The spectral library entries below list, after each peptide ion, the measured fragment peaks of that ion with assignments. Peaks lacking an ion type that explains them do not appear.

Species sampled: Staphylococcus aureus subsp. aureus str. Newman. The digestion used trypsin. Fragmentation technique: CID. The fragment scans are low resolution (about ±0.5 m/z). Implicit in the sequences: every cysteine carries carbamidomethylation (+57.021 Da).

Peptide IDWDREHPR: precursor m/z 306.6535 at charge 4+
175.11	2	y1
272.14	2	y2
332.58	18	y7+++
370.94	100	y8+++
405.37	2	y6++
Match probability: 98%

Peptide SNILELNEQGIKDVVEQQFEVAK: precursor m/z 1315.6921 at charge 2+
557.34	32	b5
593.40	26	y5
849.52	35	y7
978.70	95	y8
1037.60	70	y18++
1077.73	94	y9
1078.64	25	y9 iso1
1176.85	88	y10
1177.78	33	y10 iso1
1211.77	63	b11
1291.83	88	y11
1292.85	31	y11 iso1
1419.85	100	y12
1420.95	74	y12 iso1
1454.85	71	b13
1455.94	25	b13 iso1
1553.96	95	b14
1554.98	45	b14 iso1
1589.94	91	y14
1590.97	81	y14 iso1
1652.97	68	b15
1653.95	33	b15 iso1
1717.96	49	y15
1782.10	41	b16
1783.08	28	b16 iso1
1828.92	25	y16-H2O
1909.97	41	b17
1911.03	28	b17 iso1
1961.06	59	y17
Match probability: 99%

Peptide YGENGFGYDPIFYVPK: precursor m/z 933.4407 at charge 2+
343.31	7	y3
504.27	9	b5-NH3
506.37	7	y4
651.26	14	b6-NH3
653.50	12	y5
863.58	54	y7
864.58	26	y7 iso1
871.39	10	b8-NH3
924.56	9	prec-H2O++
978.68	38	y8
979.66	21	y8 iso1
986.48	10	b9-NH3
1003.46	24	b9
1004.50	12	b9 iso1
1141.66	28	y9
1142.64	11	y9 iso1
1198.73	100	y10
1199.74	57	y10 iso1
1213.66	12	b11
1345.70	19	y11
1346.87	19	y11 iso1
1360.61	6	b12
1402.83	16	y12
1403.80	11	y12 iso1
1506.81	7	b13-NH3
1523.69	11	b13
1524.67	9	b13 iso1
1605.79	14	b14-NH3
1606.80	13	b14-NH3 iso1
1622.78	31	b14
1623.81	23	b14 iso1
Match probability: 99%

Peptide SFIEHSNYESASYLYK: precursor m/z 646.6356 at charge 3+
207.09	13	a2
235.08	10	b2
489.88	29	b8++
545.55	19	b9-H2O++
554.34	57	b9++
562.26	15	y9++
586.38	10	y4
588.99	10	b10-H2O++
597.72	11	b10++
624.52	11	b11-H2O++
633.44	16	b11++
673.32	33	y5
674.40	12	y5 iso1
744.40	29	y6
745.54	11	y6 iso1
796.17	17	y13++
814.80	8	b14++
815.49	17	b7
831.47	91	y7
832.49	28	y7 iso1
843.71	57	y14-H2O++
852.62	100	y14++
960.61	24	y8
961.54	8	y8 iso1
978.53	13	b8
Match probability: 99%

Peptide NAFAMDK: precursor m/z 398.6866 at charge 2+
120.08	3	imm. F
158.12	18	a2
186.05	22	b2
262.07	5	y2
305.17	2	a3
316.12	3	b3-NH3
333.13	15	b3
341.79	2	y6++
387.26	4	b4-NH3
389.87	54	prec-H2O++
393.13	3	y3
464.22	32	y4
611.30	100	y5
612.20	2	y5 iso1
682.34	5	y6
Match probability: 99%